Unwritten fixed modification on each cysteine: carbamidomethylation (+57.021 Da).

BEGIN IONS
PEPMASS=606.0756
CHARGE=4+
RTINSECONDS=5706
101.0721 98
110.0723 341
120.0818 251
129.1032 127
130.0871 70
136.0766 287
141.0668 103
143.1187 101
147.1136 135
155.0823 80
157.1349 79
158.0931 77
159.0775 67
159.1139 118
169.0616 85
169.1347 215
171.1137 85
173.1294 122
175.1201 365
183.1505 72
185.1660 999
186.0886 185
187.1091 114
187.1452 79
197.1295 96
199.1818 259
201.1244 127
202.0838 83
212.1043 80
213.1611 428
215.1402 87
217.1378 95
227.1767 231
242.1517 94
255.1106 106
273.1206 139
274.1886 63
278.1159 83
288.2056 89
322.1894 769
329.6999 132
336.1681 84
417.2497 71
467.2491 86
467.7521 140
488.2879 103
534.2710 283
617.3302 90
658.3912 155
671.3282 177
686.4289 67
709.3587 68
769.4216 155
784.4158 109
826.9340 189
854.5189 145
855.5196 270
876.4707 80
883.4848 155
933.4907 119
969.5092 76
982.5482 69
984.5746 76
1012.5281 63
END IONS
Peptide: IVANSANVN[Deamidated]GRENVVVIHPDFR (0.75); else IVANSANVNGREN[Deamidated]VVVIHPDFR (0.25)
Interpreted peaks under the best match:
  175.12 y1
  322.19 y2
  534.27 y4
  671.33 y5
  336.17 y5^2
  784.42 y6
  883.48 y7
  982.55 y8
  826.93 y14^2
  876.47 y15^2
  933.49 y16^2
  1012.53 y18^2
  213.16 b2
  769.42 b8
  158.09 y1-NH3
  185.17 a2
  141.07 int SA-H2O
  143.12 int VA-CO
  159.08 int SA
  171.11 int VA
  186.09 int AN
  202.08 int NS
  255.11 int ANS-H2O
  273.12 int ANS
  110.07 imm H
  120.08 imm F

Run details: The origin of the sample is Homo sapiens. Sample details: method: Q Exactive, LC-MS/MS. Protease for the digest: trypsin. Frag. method: HCD.